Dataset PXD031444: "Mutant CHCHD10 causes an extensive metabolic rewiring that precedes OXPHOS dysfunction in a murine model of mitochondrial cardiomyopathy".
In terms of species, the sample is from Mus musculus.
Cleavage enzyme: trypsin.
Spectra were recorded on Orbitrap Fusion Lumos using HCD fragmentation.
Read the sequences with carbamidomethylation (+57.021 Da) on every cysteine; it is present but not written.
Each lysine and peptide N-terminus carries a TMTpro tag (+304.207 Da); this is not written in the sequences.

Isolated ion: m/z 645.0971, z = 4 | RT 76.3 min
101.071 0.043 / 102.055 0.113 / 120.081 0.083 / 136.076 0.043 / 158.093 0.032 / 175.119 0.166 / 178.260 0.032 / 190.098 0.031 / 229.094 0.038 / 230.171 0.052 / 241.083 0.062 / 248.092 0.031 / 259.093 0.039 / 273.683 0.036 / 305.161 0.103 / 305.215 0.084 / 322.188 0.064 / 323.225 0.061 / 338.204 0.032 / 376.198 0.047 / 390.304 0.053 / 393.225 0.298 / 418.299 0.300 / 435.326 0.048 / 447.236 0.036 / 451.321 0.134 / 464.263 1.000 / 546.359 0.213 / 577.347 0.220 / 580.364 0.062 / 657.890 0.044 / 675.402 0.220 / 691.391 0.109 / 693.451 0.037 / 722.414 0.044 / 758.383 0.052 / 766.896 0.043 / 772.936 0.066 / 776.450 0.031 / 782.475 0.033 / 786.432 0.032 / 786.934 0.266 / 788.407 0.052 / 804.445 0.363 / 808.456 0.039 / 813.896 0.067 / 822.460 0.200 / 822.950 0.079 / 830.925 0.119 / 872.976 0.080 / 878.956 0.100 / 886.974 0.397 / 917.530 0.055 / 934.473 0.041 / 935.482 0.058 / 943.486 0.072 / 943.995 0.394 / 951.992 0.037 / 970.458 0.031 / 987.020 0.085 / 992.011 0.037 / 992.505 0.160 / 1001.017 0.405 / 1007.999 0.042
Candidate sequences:
1. LQEEIQLREEAENNLAAFR - secure
Modifications: only the fixed ones
Precursor error: +2.9 ppm
Explained intensity: 82%
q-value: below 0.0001
Protein match: Desmin (Des, P31001)
Position in protein: 193-211
Stretches of unproven order: L7-R8
Fragment ions: Imm-Q = 101.071; Imm-E = 102.055; Imm-F = 120.081; y1-NH3 = 158.093; y1 = 175.119; internal NN = 229.094; internal EE-H2O = 241.083; internal EE = 259.093; y2-NH3 = 305.161; tag ion = 305.215; y2 = 322.188; y3-NH3 = 376.198; a1 = 390.304; y3 = 393.225; b1 = 418.299; y4-NH3 = 447.236; y4 = 464.263; b2 = 546.359; y5 = 577.347; b8 2+ = 657.890; b3 = 675.402; y6 = 691.391; b9 2+ = 722.414; y13-NH3 2+ = 758.383; y13 2+ = 766.896; a4 = 776.450; b4-H2O = 786.432; b10 2+ = 786.934; y7-NH3 = 788.407; b4 = 804.445; y14 2+ = 830.925; y15-NH3 2+ = 878.956; b12 2+ = 886.974; b5 = 917.530; y8 = 934.473; b13-NH3 2+ = 935.482; b13 2+ = 943.995; y16 2+ = 951.992; b14-H2O 2+ = 992.011; b14-NH3 2+ = 992.505; b14 2+ = 1001.017; y17-NH3 2+ = 1007.999